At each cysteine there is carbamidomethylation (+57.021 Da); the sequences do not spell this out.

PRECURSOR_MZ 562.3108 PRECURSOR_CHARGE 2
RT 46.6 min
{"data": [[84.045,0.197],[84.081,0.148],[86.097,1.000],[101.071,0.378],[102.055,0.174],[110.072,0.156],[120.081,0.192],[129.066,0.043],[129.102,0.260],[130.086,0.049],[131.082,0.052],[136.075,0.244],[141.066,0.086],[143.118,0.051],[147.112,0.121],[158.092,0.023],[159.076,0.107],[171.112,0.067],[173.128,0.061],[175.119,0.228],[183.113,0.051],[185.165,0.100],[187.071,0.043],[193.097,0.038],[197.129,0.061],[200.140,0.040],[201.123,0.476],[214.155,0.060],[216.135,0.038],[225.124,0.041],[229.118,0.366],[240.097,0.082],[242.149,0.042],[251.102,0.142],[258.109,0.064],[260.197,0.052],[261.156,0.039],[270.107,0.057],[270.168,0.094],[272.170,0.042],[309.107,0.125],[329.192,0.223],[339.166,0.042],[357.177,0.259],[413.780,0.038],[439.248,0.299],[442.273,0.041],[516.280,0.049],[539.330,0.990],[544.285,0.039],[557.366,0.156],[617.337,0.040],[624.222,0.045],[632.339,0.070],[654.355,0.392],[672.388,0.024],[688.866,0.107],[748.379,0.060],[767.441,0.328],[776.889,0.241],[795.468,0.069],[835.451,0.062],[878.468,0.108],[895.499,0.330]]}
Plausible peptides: {"VEQIDPLGPR": "99%"}
Modifications: none | Formula: C49H82N14O16 | Calculated mass: 1122.6033 Da | Intensity explained: 66% | Species: Nasonia vitripennis | Precursor neutral mass: 1122.607 Da | Order taken from the database: V1-E2
Explained peaks:
| m/z | ion |
|---|---|
| 175.119 | y1 +R |
| 272.170 | y2 +P |
| 329.192 | y3 +G |
| 442.273 | y4 +L |
| 539.330 | y5 +P |
| 270.168 | y5(2+) |
| 654.355 | y6 +D |
| 767.441 | y7 +I |
| 895.499 | y8 +Q |
| 229.118 | b2 +VE |
| 357.177 | b3 +Q |
| 158.092 | y1-17 |
| 878.468 | y8-17 |
| 439.248 | y8-18(2+) |
| 339.166 | b3-18 |
| 201.123 | a2 |
| 143.118 | int(LG-28) |
| 171.112 | int(LG) |
| 214.155 | int(QI-28) |
| 240.097 | int(EQ-18) |
| 242.149 | int(QI) |
| 258.109 | int(EQ) |
| 84.045 | imm E-18 |
| 86.097 | imm L/I |
| 101.071 | imm Q |
| 102.055 | imm E |

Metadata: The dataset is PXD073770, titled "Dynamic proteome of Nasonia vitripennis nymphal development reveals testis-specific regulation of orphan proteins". Organism: Nasonia vitripennis. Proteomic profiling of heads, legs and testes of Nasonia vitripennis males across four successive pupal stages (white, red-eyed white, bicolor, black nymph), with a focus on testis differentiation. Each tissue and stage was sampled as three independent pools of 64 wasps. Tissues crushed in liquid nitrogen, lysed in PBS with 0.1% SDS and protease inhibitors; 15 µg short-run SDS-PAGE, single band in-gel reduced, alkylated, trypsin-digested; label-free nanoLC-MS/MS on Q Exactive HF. The enzyme used for digestion was trypsin. Spectrometer: Q Exactive HF.